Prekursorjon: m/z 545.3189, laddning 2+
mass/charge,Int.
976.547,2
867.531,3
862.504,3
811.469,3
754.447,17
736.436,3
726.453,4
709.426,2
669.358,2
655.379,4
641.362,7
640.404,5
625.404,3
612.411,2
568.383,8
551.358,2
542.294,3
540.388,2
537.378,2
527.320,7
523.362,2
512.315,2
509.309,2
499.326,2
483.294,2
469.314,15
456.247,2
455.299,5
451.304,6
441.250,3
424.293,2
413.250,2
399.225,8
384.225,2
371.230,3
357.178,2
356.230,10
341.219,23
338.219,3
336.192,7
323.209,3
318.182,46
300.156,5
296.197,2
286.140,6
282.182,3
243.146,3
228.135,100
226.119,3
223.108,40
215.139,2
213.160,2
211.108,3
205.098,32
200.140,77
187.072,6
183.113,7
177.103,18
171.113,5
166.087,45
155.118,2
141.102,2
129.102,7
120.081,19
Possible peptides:
#1 LNKIVGEIGF (99%)
PTMs: none | Chemical formula: C51H84N12O14 | Calculated mass: 1088.6230 Da | Bonds covered: 9 of 9 | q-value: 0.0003 | From protein: Probable citrate synthase, mitochondrial (cts-1, P34575) | Taxon: Caenorhabditis elegans | Precursor neutral mass: 1088.623 Da | Residues the ladder does not order: none
Interpreted peaks: {"F immonium": 120.081, "y1": 166.087, "int(IG)": 171.113, "int(GE)": 187.072, "a2": 200.140, "y2-H2O": 205.098, "b2-NH3": 211.108, "int(IV)": 213.160, "y2": 223.108, "b2": 228.135, "int(NK)": 243.146, "int(VGE)": 286.140, "int(GEI)": 300.156, "y3-H2O": 318.182, "y3": 336.192, "b3-H2O": 338.219, "b3": 356.230, "int(GEIG)": 357.178, "int(IVGE)": 399.225, "b4-H2O": 451.304, "int(NKIV)": 455.299, "b4": 469.314, "a5": 540.388, "b5-NH3": 551.358, "b5": 568.383, "b6": 625.404, "a7": 726.453, "b7-H2O": 736.436, "b7": 754.447, "y8": 862.504, "b8": 867.531, "y9": 976.547}

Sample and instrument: The sample was obtained from Caenorhabditis elegans. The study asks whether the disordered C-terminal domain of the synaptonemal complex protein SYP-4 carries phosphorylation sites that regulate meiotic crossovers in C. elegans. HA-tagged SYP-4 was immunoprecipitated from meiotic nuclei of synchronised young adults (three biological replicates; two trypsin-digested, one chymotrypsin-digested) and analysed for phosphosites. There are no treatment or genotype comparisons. Conditions of this sample: strain: syp-4::ha(ie29); gfp::cosa-1(meIs8); genotype: HA-tagged SYP-4, GFP-tagged COSA-1; material: meiotic nuclei from germline; time: young adult (48 hours after L1); medium: peptone-enriched nematode growth medium with E. coli OP50; treatment: bait: anti-HA antibody (SYP-4::HA); extract: anti-HA immunoprecipitation, in-gel digestion. The protease used was chymotrypsin.